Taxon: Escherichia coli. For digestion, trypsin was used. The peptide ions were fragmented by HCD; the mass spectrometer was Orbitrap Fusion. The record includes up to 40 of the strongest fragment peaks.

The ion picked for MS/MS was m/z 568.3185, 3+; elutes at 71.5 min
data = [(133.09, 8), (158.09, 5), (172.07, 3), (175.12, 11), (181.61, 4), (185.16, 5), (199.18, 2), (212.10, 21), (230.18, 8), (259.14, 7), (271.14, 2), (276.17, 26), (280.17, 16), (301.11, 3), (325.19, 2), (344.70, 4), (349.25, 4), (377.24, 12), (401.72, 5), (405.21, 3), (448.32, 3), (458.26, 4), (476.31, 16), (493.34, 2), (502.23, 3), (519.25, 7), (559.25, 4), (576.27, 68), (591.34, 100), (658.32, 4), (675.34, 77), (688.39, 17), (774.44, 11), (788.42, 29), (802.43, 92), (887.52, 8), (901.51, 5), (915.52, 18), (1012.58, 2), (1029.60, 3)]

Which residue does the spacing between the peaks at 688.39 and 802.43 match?
It works out to 114.04, which fits asparagine (N) (residue mass 114.04).

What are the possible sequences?
[TMT6plex]-FVDPNLLVGNETR
How sure: almost certain

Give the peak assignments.
* 175.12 = y1 +R
* 276.17 = y2 +T
* 405.21 = y3 +E
* 519.25 = y4 +N
* 576.27 = y5 +G
* 675.34 = y6 +V
* 788.42 = y7 +L
* 901.51 = y8 +L
* 591.34 = b3 +[TMT6plex]-FVD
* 688.39 = b4 +P
* 802.43 = b5 +N
* 915.52 = b6 +L
* 158.09 = y1-NH3
* 259.14 = y2-NH3
* 502.23 = y4-NH3
* 559.25 = y5-NH3
* 658.32 = y6-NH3
* 887.52 = a6
* 172.07 = int. GN
* 212.10 = int. PN
* 271.14 = int. VGN
* 301.11 = int. GNE
* 325.19 = int. PNL